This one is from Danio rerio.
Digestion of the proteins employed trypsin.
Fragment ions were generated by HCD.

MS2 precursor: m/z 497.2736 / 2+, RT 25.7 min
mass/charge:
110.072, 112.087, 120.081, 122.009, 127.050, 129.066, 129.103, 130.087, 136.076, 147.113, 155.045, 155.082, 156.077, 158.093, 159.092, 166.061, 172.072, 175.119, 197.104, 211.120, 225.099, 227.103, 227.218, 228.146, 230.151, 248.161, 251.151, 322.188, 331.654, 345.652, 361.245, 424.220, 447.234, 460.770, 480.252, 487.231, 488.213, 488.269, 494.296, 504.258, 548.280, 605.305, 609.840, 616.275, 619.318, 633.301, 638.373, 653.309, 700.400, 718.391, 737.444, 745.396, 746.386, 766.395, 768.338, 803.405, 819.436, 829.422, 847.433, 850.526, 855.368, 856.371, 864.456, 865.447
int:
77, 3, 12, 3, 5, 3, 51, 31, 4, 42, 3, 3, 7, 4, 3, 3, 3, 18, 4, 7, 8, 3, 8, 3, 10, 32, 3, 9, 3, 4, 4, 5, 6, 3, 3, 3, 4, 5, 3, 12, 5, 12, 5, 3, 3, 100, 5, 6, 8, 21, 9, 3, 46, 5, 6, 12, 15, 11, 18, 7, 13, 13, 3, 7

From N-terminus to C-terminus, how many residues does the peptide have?
8 residues long.

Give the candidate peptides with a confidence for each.
ARFEEITK (very strong, 99%)

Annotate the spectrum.
147.113: y1, 248.161: y2, 361.245: y3, 766.395: y6, 228.146: b2, 504.258: b4, 633.301: b5, 746.386: b6, 847.433: b7, 424.220: b7++, 129.103: y1-H2O, 130.087: y1-NH3, 230.151: y2-H2O, 211.120: b2-NH3, 487.231: b4-NH3, 616.275: b5-NH3, 829.422: b7-H2O, 605.305: a5, 718.391: a6, 819.436: a7, 488.269: p-H2O++, 112.087: immonium R-NH3, 120.081: immonium F

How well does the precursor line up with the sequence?
The m/z calculates to 497.2718, so the error is +3.6 ppm.

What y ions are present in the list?
y1, y2, y3 and y6.

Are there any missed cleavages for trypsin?
1 missed: after R2.

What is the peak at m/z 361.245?
m/z: 361.245 | Ion: y3 | Description: the last 3 residues (ITK), charge 1+